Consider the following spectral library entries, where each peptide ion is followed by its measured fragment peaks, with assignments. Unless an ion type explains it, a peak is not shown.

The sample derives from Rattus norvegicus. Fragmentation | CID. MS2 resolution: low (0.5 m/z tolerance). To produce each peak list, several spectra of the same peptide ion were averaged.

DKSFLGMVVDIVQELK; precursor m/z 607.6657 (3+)
{260.2, 0.04} "y2"
{371.2, 0.07} "y3-H2O"
{389.3, 0.13} "y3"
{439.8, 0.12} "b8²⁺"
{472.4, 0.15} "y8²⁺"
{489.4, 0.18} "b9²⁺"
{517.3, 0.26} "y4"
{518.3, 0.06} "y4 M+1"
{521.8, 0.04} "y9²⁺"
{546.7, 0.12} "b10²⁺"
{587.5, 0.05} "y10²⁺"
{591.4, 0.08} "b5"
{592.5, 0.04} "b5 M+1"
{594.5, 0.10} "b11-H2O²⁺"
{616.4, 0.04} "y5"
{653.0, 0.15} "b12²⁺"
{716.8, 0.20} "b13²⁺"
{729.5, 0.11} "y6"
{730.4, 0.04} "y6 M+1"
{772.6, 0.25} "b14-H2O²⁺"
{779.4, 0.15} "b7"
{781.5, 0.17} "b14²⁺"
{829.1, 0.16} "b15-H2O²⁺"
{838.1, 1.00} "b15²⁺"
{844.4, 0.36} "y7"
{845.4, 0.12} "y7 M+1"
{878.4, 0.22} "b8"
{879.4, 0.08} "b8 M+1"
{943.5, 0.16} "y8"
{944.5, 0.06} "y8 M+1"
Confidence: 0.99